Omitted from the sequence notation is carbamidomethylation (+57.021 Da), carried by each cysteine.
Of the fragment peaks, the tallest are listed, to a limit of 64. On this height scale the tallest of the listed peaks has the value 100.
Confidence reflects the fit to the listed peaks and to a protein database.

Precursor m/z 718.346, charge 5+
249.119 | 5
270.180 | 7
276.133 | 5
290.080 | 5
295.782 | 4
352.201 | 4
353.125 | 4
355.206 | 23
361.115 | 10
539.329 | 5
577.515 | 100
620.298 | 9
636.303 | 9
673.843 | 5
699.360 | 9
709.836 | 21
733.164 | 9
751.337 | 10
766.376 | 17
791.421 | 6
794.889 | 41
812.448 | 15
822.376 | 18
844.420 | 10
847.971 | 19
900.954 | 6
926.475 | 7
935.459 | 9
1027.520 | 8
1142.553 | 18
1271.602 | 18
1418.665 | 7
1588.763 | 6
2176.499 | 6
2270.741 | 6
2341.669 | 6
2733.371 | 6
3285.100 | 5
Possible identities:
  FQSSAVMALQEACEAYLVGLFEDTNLCAIHAK at M+1 | 0.90
Modified residues: only the fixed ones
Formula: C157H244N40O50S3
Intensity explained: 62%
Protein: Histone H3.1 (H3C1, P68431)
Protein positions: 85-116
Organism: Homo sapiens
Precursor neutral mass: 3586.694 Da (M+1 peak)
Order not fixed by the main ion series: F1-Q2, S3-V6, Q10-Y16, A28-I29, H30-K32
Fragment assignments:
- internal LVG, 270.18
- b2, 276.13
- internal CE, 290.08
- y3, 355.21
- internal EAC, 361.12
- y5, 539.33
- b6, 620.30
- y11++, 636.30
- y6, 699.36
- y12++, 709.84
- b7, 751.34
- y13++, 766.38
- y14++, 794.89
- y7, 812.45
- b8, 822.38
- y15++, 844.42
- y16++, 900.95
- y8, 926.48
- b9, 935.46
- y9, 1027.52
- y10, 1142.55
- y11, 1271.60
- y12, 1418.67
- y14, 1588.76

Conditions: Organism(s): Homo sapiens. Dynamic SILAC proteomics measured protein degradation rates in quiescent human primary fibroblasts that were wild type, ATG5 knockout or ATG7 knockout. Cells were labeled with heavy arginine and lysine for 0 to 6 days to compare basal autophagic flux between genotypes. The sample: strain: HCA2-hTert; material: primary fibroblasts; genotype: wild type; treatment: heavy SILAC labeling (13C6 Arg, 13C6 Lys); time: 4 days of labeling; medium: SILAC MEM with 15% dialyzed FBS; setting: confluent quiescent culture; fraction: 7. For digestion, trypsin was used. MS/MS fragmentation: HCD.